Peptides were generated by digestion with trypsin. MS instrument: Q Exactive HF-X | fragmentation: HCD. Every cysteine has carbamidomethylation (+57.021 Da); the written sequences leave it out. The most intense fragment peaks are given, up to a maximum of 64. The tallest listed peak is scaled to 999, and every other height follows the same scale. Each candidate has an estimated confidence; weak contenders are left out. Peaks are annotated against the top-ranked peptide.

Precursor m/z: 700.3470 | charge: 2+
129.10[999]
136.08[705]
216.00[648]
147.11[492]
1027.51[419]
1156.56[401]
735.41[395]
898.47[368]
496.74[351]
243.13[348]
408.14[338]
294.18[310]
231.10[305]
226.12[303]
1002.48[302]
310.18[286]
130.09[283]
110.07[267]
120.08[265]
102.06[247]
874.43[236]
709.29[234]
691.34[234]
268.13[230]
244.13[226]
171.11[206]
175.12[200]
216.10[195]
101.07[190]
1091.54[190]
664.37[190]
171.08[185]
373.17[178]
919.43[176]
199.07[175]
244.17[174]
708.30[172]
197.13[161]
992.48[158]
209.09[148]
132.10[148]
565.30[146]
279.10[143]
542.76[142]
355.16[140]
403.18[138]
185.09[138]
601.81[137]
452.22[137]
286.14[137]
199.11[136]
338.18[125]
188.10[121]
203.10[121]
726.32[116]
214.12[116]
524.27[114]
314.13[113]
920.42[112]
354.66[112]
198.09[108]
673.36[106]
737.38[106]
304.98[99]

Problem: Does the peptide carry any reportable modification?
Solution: Negative.

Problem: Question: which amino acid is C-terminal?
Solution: Arginine, R.

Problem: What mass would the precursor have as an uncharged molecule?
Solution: Applying (m/z − 1.00728) × 2 yields 1398.679 Da.

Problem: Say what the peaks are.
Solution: 102.06 [immonium E], 136.08 [immonium Y], 175.12 [y1], 226.12 [b2-H2O], 244.13 [b2], 338.18 [y2], 355.16 [b3-H2O], 373.17 [b3], 452.22 [y3], 565.30 [y4], 664.37 [y5], 691.34 [precursor-H2O^2+], 735.41 [y6], 898.47 [y7], 1027.51 [y8], 1156.56 [y9]

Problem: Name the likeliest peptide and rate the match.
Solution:
1) DKEEYAVINYR	99%

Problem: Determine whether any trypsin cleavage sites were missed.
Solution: It contains 1, located after K2.

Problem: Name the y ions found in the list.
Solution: y1, y2, y3, y4, y5, y6, y7, y8 and y9.

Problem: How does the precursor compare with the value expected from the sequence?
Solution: From the calculated m/z, 700.3462, an error of +1.1 ppm follows.